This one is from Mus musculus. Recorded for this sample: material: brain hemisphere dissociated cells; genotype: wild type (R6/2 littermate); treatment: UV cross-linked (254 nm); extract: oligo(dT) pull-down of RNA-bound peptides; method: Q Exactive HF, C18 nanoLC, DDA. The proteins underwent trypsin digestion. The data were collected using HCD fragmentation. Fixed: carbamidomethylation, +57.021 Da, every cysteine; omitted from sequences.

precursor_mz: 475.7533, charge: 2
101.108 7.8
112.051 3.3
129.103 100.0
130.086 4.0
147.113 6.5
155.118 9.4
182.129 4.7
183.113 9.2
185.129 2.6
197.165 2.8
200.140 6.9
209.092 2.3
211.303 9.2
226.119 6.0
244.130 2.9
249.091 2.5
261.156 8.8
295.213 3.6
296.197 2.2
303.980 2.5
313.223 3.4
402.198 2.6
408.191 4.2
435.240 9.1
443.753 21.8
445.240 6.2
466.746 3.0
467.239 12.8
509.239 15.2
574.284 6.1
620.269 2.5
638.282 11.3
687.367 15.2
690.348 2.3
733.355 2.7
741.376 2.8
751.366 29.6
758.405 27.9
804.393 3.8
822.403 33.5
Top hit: KALETM[Oxidation]NK
Certainty: 99%
Calculated monoisotopic mass: 949.4903 Da | Explained intensity: 88% | Cleavages seen: 7 of 7 | Source protein: Myelin expression factor 2 (Myef2, Q8C854) | Position in protein: 147-154 | Residues whose order the peaks leave open: none
What each peak is: a1 101.108 | y1-H2O 129.103 | y1-NH3 130.086 | y1 147.113 | b2-H2O 182.129 | b2-NH3 183.113 | internal AL 185.129 | b2 200.140 | y2-NH3 244.130 | internal TM[Oxidation] 249.091 | y2 261.156 | b3-H2O 295.213 | b3-NH3 296.197 | b3 313.223 | y3 408.191 | p-CH4SO²⁺ 443.753 | y4-CH4SO 445.240 | p-H2O²⁺ 466.746 | p-NH3²⁺ 467.239 | y4 509.239 | y5-CH4SO 574.284 | y5-H2O 620.269 | y5 638.282 | y6-CH4SO 687.367 | b6 690.348 | y6-H2O 733.355 | y6 751.366 | y7-CH4SO 758.405 | b7 804.393 | y7 822.403